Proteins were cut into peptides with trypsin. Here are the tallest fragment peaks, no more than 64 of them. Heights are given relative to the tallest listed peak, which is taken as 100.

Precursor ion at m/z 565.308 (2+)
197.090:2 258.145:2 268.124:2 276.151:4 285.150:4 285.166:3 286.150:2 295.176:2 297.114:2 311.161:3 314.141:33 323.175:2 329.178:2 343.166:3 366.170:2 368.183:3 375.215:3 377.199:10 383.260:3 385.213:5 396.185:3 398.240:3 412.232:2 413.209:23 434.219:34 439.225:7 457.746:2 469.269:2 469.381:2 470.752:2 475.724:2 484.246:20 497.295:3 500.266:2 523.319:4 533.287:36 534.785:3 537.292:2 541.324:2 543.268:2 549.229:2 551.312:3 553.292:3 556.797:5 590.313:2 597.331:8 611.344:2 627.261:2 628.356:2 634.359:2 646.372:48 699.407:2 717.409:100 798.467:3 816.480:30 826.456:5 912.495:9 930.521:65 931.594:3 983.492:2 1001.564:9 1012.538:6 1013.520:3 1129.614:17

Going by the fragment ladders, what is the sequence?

A precursor at m/z 565.308 with charge 2+ means a neutral mass of 1128.601 Da.

y series, read from the C-terminus, beginning at water plus a proton (19.018):
y2 276.151: +257.133 = a gap that could be A + W, or E + K, or R + T
y3 377.199: +101.048 = T
y4 434.219: +57.020 = G
y5 533.287: +99.068 = V
y6 646.372: +113.085 = L/I
y7 717.409: +71.037 = A
y8 816.480: +99.071 = V
y9 930.521: +114.041 = N
y10 1001.564: +71.043 = A
From the last y ion to the whole peptide (MH+): 128.04 = A with the terminal +57.02

b ladder from the N-terminus, baseline proton = 1.007:
b? 314.141: +313.134 = residues left unassigned
b? 413.209: +99.068 = V
b? 484.246: +71.037 = A
b? 597.331: +113.085 = L/I
b? 983.492: +386.161 = residues left unassigned
Going from the last b ion to the whole peptide (MH+ minus water): 128.11 = K

b 983.492 plus y 276.151 differs from the neutral mass plus two protons by 129.03 = E

The match is the peptide [Carbamidomethyl]-AANVALVGTEK. Its calculated mass is 1128.614 Da. Note that the steps do not separate L from I.

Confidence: 85%
Fragment assignments:
717.409: y7
930.521: y9
646.372: y6
533.287: y5
434.219: y4
314.141: b3
816.480: y8
413.209: b4
484.246: b5
1129.614: prec
377.199: y3
912.495: y9-18
1001.564: y10
597.331: b6
385.213: a4
556.797: prec-17^2
285.150: ANV internal
276.151: y2
383.260: VALV internal
798.467: y8-18
396.185: b4-17
628.356: y6-18
297.114: b3-17
699.407: y7-18
258.145: y2-18
983.492: b10
286.150: a3